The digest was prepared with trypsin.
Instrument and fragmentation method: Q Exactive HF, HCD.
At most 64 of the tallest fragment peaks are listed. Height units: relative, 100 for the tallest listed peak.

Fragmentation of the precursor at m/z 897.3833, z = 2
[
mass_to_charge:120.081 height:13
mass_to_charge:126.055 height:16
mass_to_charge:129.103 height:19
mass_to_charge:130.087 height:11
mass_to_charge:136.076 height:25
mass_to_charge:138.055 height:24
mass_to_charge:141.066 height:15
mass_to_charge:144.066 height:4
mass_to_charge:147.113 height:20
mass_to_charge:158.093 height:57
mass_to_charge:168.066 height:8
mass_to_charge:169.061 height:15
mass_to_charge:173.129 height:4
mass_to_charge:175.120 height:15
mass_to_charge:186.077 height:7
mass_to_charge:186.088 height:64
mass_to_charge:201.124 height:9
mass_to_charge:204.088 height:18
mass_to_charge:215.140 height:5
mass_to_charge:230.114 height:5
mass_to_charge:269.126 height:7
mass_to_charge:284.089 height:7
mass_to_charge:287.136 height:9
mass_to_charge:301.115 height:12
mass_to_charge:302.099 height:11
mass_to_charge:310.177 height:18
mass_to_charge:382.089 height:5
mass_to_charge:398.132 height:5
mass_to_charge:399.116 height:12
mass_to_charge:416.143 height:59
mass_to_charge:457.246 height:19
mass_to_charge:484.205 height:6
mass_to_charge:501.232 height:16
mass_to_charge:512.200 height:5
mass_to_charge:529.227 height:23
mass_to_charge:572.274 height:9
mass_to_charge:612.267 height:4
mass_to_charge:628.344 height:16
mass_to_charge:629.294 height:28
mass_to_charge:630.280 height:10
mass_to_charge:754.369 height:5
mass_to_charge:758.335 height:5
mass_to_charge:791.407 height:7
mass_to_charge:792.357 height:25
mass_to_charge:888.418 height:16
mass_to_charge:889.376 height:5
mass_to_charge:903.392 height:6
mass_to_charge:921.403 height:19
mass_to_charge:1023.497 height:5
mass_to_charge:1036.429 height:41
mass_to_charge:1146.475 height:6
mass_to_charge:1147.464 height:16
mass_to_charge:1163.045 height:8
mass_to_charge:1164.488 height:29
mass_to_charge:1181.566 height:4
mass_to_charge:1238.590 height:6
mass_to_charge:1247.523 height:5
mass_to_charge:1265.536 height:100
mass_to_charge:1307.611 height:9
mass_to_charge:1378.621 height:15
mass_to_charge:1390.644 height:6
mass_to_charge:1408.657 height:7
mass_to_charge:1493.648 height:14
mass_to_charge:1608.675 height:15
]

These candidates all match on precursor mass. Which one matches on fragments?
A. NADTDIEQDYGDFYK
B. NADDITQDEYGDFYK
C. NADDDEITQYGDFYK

The answer is B, NADDITQDEYGDFYK. Per candidate, the matched b and y ions number 12 for A, 19 for B and 12 for C.

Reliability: 0.99
Peaks accounted for:
120.08: immonium F
129.10: y1-H2O
130.09: y1-NH3
136.08: immonium Y
147.11: y1
158.09: a2
169.06: b2-NH3
186.09: b2
215.14: int(IT)
230.11: int(TQ)
284.09: b3-NH3
301.12: b3
302.10: int(ADD)
310.18: y2
398.13: b4-H2O
399.12: b4-NH3
416.14: b4
457.25: y3
501.23: a5
512.20: b5-NH3
529.23: b5
572.27: y4
612.27: b6-H2O
629.29: y5
630.28: b6
758.34: b7
792.36: y6
903.39: y7-H2O
921.40: y7
1036.43: y8
1146.48: y9-H2O
1147.46: b10-H2O
1164.49: y9
1247.52: y10-H2O
1265.54: y10
1378.62: y11
1493.65: y12
1608.68: y13